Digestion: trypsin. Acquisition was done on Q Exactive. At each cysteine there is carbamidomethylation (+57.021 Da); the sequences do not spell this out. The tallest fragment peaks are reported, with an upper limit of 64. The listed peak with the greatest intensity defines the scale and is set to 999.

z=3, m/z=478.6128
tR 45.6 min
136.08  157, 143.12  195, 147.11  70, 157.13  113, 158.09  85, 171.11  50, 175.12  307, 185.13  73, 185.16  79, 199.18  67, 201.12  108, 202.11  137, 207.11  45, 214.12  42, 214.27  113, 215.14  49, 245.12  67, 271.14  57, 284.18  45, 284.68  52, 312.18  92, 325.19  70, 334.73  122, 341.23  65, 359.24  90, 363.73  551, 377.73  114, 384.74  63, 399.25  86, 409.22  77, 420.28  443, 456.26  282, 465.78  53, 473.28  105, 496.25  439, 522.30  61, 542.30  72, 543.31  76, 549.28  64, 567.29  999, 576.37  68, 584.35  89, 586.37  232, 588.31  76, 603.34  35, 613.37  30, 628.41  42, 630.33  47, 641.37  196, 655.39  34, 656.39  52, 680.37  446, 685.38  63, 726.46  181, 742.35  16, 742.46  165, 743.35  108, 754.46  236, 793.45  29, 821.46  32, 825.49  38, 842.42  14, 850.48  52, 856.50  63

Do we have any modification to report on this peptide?
Yes - deamidation on N4.

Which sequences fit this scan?
LARN[+0.9840]KGIIASFSR (very high, 98%)

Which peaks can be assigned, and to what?
143.12 [int(GI-CO)], 157.13 [a2], 158.09 [y1-NH3], 171.11 [int(GI)], 175.12 [y1], 185.13 [b2], 245.12 [y2-NH3], 312.18 [b6-H2O++], 341.23 [b3], 377.73 [b7++], 409.22 [y3], 456.26 [b4], 496.25 [y4], 549.28 [y5-H2O], 567.29 [y5], 584.35 [b5], 613.37 [a6], 641.37 [b6], 680.37 [y6], 726.46 [a7], 754.46 [b7], 793.45 [y7], 850.48 [y8]

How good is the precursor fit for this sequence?
Calculated m/z 478.6123 implies an error of +1.1 ppm.

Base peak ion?
The signal at m/z 567.29 is annotated y5: the last 5 residues (ASFSR), charge 1+.

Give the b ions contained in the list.
b2, b3, b4, b5, b6 and b7.

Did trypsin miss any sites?
2 altogether: after R3 and K5.